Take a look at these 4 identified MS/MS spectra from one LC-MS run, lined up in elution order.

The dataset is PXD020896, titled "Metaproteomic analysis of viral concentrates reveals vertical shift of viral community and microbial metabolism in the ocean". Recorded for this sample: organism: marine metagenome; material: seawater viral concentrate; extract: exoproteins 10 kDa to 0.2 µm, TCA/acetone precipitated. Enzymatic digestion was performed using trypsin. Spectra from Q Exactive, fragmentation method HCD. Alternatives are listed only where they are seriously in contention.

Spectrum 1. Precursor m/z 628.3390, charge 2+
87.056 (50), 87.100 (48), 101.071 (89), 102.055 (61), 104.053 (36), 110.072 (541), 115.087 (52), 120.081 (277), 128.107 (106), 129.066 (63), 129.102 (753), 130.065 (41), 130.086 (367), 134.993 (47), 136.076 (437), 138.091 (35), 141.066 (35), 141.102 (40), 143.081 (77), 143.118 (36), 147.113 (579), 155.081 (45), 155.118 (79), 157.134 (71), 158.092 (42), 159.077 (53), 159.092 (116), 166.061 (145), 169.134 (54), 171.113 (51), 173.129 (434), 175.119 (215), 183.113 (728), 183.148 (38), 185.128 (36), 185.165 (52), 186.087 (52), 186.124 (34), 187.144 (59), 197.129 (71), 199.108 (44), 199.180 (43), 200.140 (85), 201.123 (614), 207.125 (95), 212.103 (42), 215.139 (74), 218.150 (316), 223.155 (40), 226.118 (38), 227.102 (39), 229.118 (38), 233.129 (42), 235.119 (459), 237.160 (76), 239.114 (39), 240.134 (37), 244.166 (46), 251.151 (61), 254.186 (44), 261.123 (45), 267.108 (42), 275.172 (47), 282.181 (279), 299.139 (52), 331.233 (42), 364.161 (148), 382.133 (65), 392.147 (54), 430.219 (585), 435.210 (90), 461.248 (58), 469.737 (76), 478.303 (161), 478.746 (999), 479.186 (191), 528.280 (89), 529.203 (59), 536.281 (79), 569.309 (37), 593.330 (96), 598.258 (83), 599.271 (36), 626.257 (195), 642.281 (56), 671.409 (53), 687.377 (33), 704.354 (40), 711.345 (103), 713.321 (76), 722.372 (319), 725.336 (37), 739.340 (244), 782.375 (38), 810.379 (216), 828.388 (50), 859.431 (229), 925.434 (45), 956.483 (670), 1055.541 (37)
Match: VTVPHEDFLAK
P(correct): 0.99
Calculated mass: 1254.6608 Da | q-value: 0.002 | Order not fixed by the main ion series: V1-T2
Marked peaks: 147.113 [y1], 218.150 [y2], 331.233 [y3], 478.303 [y4], 593.330 [y5], 722.372 [y6], 859.431 [y7], 430.219 [y7²⁺], 956.483 [y8], 478.746 [y8²⁺], 528.280 [y9²⁺], 201.123 [b2], 925.434 [b8], 129.102 [y1-H2O], 130.086 [y1-NH3], 200.140 [y2-H2O], 704.354 [y6-H2O], 469.737 [y8-H2O²⁺], 183.113 [b2-H2O], 282.181 [b3-H2O], 173.129 [a2], 157.134 [internal LA-CO], 169.134 [internal VP-CO], 185.128 [internal LA], 197.129 [internal VP], 207.125 [internal PH-CO], 235.119 [internal PH], 239.114 [internal HE-CO], 267.108 [internal HE], 364.161 [internal PHE], 382.133 [internal HED], 392.147 [internal EDF], 479.186 [internal PHED], 529.203 [internal HEDF], 626.257 [internal PHEDF], 739.340 [internal PHEDFL], 102.055 [E immonium], 110.072 [H immonium], 120.081 [F immonium]

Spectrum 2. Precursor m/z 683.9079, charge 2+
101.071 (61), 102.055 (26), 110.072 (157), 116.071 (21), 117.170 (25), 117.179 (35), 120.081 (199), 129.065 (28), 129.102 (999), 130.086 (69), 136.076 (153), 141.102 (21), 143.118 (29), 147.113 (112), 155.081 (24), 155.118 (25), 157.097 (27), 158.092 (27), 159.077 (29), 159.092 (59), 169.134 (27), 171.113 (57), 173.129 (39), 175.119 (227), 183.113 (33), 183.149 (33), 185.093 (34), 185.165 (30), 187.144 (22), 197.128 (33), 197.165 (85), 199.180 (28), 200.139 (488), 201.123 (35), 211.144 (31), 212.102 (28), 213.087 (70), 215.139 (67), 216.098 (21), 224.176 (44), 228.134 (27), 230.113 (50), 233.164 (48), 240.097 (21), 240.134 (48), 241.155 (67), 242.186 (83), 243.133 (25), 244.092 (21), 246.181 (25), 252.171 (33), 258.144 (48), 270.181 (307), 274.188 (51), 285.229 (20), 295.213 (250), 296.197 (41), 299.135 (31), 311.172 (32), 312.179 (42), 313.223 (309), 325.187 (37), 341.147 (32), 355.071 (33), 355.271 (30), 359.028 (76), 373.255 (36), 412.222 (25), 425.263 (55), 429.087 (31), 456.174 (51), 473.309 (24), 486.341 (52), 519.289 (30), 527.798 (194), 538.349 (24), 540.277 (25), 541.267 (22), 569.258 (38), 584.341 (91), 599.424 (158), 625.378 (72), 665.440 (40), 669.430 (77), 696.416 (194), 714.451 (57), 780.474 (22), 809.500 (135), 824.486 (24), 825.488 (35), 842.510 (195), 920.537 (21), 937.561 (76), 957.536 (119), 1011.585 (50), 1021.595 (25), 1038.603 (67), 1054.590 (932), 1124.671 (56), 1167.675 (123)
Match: AKLPDQDILVVR
P(correct): 0.99
Calculated mass: 1365.7980 Da | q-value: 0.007 | Order not fixed by the main ion series: A1-K2
Marked peaks: 175.119 [y1], 274.188 [y2], 373.255 [y3], 486.341 [y4], 599.424 [y5], 714.451 [y6], 842.510 [y7], 957.536 [y8], 1054.590 [y9], 527.798 [y9²⁺], 1167.675 [y10], 584.341 [y10²⁺], 200.139 [b2], 313.223 [b3], 158.092 [y1-NH3], 825.488 [y7-NH3], 519.289 [y9-NH3²⁺], 183.113 [b2-NH3], 295.213 [b3-H2O], 296.197 [b3-NH3], 285.229 [a3], 183.149 [internal LP-CO], 185.093 [internal PD-CO], 211.144 [internal LP], 213.087 [internal PD], 216.098 [internal DQ-CO], 242.186 [internal KL], 244.092 [internal DQ], 341.147 [internal PDQ], 456.174 [internal PDQD], 569.258 [internal PDQDI], 101.071 [Q immonium]

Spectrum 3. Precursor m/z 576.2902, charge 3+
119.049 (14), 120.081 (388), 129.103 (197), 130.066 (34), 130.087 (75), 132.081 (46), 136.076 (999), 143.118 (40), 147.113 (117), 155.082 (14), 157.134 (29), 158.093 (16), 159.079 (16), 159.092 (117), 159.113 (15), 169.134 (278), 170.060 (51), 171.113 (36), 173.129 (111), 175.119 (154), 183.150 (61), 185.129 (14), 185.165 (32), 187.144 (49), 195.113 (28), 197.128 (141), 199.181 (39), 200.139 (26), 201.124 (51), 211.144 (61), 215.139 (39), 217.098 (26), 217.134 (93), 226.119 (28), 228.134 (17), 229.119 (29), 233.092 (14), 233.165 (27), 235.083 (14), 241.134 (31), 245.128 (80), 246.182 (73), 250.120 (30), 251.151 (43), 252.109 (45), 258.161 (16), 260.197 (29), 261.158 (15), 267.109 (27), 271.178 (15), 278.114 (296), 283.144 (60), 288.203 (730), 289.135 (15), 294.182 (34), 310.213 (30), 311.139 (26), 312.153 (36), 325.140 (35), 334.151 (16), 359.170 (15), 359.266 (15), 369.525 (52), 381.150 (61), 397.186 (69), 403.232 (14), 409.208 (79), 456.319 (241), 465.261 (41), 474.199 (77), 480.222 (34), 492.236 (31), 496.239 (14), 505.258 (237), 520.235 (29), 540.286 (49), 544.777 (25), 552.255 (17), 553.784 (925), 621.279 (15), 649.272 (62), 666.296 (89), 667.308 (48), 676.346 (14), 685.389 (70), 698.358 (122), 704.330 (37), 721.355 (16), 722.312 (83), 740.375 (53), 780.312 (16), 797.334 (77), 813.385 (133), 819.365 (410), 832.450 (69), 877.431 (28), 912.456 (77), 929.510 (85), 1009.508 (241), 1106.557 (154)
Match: GGYFPVPPVDSAHDIR
P(correct): 0.99
Calculated mass: 1725.8475 Da | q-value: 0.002 | Order not fixed by the main ion series: G1-Y3, F4-V6, S11-A12
Marked peaks: 175.119 [y1], 288.203 [y2], 403.232 [y3], 540.286 [y4], 698.358 [y6], 813.385 [y7], 912.456 [y8], 1009.508 [y9], 505.258 [y9²⁺], 1106.557 [y10], 553.784 [y10²⁺], 278.114 [b3], 158.093 [y1-NH3], 271.178 [y2-NH3], 544.777 [y10-H2O²⁺], 250.120 [a3], 169.134 [internal PV-CO], 195.113 [internal PP], 197.128 [internal PV], 201.124 [internal DI-CO], 217.134 [internal FP-CO], 229.119 [internal DI], 245.128 [internal FP], 283.144 [internal YF-CO], 294.182 [internal PVP], 311.139 [internal YF], 312.153 [internal PVD], 409.208 [internal PPVD], 496.239 [internal PPVDS], 120.081 [F immonium], 136.076 [Y immonium]

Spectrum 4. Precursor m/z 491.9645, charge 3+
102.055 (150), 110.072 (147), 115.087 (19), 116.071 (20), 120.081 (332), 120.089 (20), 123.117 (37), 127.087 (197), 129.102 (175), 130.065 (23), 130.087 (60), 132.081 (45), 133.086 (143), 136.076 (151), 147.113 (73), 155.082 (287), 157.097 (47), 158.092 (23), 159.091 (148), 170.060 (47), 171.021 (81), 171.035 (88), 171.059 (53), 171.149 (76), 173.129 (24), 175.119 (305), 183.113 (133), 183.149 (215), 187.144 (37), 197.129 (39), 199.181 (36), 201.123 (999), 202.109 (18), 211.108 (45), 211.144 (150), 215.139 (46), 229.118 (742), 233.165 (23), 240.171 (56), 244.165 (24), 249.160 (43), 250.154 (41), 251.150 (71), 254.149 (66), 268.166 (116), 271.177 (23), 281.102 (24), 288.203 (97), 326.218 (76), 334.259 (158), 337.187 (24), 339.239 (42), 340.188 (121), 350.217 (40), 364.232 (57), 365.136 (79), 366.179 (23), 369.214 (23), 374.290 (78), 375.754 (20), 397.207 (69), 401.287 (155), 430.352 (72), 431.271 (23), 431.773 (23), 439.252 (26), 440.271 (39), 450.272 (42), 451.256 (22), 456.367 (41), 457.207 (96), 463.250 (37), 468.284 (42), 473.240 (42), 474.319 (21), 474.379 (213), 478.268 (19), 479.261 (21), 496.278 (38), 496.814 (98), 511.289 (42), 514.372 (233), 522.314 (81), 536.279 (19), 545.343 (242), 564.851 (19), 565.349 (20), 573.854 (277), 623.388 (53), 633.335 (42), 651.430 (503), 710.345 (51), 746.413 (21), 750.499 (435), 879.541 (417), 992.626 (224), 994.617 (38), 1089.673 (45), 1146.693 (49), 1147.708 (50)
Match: VEVGPLEVHLLLR
P(correct): 0.99
Calculated mass: 1472.8715 Da | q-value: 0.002 | Order not fixed by the main ion series: V1-E2
Marked peaks: 175.119 [y1], 288.203 [y2], 401.287 [y3], 514.372 [y4], 651.430 [y5], 326.218 [y5²⁺], 750.499 [y6], 375.754 [y6²⁺], 879.541 [y7], 440.271 [y7²⁺], 992.626 [y8], 496.814 [y8²⁺], 1089.673 [y9], 545.343 [y9²⁺], 1146.693 [y10], 573.854 [y10²⁺], 623.388 [y11²⁺], 229.118 [b2], 158.092 [y1-NH3], 271.177 [y2-NH3], 431.271 [y7-H2O²⁺], 564.851 [y10-H2O²⁺], 211.108 [b2-H2O], 201.123 [a2], 127.087 [internal GP-CO], 129.102 [internal VG-CO], 155.082 [internal GP], 157.097 [internal VG], 183.149 [internal PL-CO], 211.144 [internal PL], 251.150 [internal HL], 254.149 [internal VGP], 268.166 [internal GPL], 340.188 [internal PLE], 350.217 [internal VHL], 364.232 [internal HLL], 366.179 [internal EVH], 397.207 [internal GPLE], 439.252 [internal PLEV], 479.261 [internal LEVH], 102.055 [E immonium], 110.072 [H immonium], 431.773 [y7-H2O²⁺ M+1], 565.349 [y10-H2O²⁺ M+1]